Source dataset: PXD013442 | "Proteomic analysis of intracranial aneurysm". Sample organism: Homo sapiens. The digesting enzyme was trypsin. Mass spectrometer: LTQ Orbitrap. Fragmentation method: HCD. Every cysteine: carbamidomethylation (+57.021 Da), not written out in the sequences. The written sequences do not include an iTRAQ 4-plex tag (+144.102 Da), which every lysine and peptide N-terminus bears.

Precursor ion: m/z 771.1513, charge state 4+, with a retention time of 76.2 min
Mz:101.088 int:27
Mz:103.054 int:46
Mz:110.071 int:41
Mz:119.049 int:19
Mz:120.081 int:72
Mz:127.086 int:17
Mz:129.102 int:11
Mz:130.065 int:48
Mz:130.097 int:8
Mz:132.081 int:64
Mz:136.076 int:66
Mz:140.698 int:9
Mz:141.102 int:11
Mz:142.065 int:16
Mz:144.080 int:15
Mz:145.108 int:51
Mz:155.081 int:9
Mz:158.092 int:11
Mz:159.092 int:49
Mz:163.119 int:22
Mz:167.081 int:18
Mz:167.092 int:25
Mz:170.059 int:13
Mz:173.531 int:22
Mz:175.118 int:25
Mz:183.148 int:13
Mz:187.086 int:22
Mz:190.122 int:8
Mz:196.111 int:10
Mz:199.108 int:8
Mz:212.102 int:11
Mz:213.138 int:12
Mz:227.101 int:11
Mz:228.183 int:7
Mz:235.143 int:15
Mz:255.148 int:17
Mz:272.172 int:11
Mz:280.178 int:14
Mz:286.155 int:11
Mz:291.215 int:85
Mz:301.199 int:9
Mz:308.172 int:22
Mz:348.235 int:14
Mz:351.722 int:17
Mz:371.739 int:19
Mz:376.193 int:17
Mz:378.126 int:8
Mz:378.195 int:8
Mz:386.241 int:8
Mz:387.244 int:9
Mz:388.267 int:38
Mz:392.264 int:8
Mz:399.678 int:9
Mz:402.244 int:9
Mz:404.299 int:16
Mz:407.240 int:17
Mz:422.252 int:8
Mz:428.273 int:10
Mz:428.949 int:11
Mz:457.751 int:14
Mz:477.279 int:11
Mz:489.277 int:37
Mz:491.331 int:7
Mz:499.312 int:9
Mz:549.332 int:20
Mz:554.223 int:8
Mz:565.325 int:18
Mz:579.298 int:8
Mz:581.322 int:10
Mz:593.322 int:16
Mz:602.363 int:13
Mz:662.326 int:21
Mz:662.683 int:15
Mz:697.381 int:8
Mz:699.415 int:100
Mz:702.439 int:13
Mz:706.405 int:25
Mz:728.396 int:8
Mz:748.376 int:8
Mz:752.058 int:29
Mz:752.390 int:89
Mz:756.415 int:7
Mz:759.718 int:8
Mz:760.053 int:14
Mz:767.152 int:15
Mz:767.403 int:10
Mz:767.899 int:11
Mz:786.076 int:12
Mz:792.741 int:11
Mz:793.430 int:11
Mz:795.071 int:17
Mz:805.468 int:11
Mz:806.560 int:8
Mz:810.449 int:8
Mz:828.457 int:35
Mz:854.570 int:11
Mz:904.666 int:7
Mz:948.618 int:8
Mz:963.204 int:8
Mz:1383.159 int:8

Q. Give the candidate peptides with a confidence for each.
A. YVWLVYEQDRPLKCDEPILSNR
P(correct): 0.99

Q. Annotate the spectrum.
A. 136.076 imm. Y, 145.108 whole tag, 158.092 y(1)-NH3, 159.092 imm. W, 175.118 y(1), 280.178 a(1), 308.172 b(1), 376.193 y(3), 407.240 b(2), 489.277 y(4), 565.325 a(3), 581.322 y(13)^3, 593.322 b(3), 602.363 y(5), 699.415 y(6), 706.405 b(4), 752.058 b(15)^3, 759.718 y(17)^3, 760.053 y(17)^3 isotope, 792.741 y(18)^3, 793.430 y(12)^2, 795.071 b(16)^3, 805.468 b(5), 810.449 y(7)-H2O, 828.457 y(7)

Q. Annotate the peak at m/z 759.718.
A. The signal at m/z 759.718 corresponds to y(17)^3, namely the last 17 residues (YEQDRPLKCDEPILSNR), charge 3+.

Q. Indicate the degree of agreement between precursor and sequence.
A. Theoretical m/z 771.1572; mass error -7.7 ppm.

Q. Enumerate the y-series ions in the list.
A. y1, y3, y4, y5, y6, y7, y12, y13, y17 and y18.